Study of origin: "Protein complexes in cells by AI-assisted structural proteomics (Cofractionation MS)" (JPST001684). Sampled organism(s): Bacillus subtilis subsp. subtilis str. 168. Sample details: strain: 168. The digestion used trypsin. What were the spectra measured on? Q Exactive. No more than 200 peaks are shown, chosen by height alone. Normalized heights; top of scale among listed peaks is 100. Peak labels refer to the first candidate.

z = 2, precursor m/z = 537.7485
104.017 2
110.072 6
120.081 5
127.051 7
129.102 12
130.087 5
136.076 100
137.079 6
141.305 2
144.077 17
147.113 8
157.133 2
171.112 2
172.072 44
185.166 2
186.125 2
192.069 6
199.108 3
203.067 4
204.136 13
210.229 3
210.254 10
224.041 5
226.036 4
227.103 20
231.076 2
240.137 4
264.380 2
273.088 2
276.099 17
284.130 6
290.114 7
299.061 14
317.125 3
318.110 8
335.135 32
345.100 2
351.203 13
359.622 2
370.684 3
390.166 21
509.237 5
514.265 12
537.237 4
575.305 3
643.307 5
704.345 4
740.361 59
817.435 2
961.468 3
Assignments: 120.081 is immonium F, 129.102 is y1-H2O, 130.087 is y1-NH3, 136.076 is immonium Y, 137.079 is immonium Y isotope, 144.077 is a2, 147.113 is y1, 172.072 is b2, 186.125 is y2-H2O, 199.108 is int. PE-CO, 204.136 is y2, 227.103 is int. PE, 317.125 is b3-H2O, 318.110 is b3-NH3, 335.135 is b3, 351.203 is y3, 370.684 is y6²⁺, 390.166 is int. YPE, 514.265 is y4, 537.237 is int. PEYF, 643.307 is y5, 740.361 is y6
Putative peptide: NGYPEYFGK (99%)
Mods: none; Theoretical neutral mass: 1073.4818 Da; Mass error: +0.6 ppm; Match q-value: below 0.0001; Precursor neutral mass: 1073.482 Da; Residues whose order the peaks leave open: N1-G2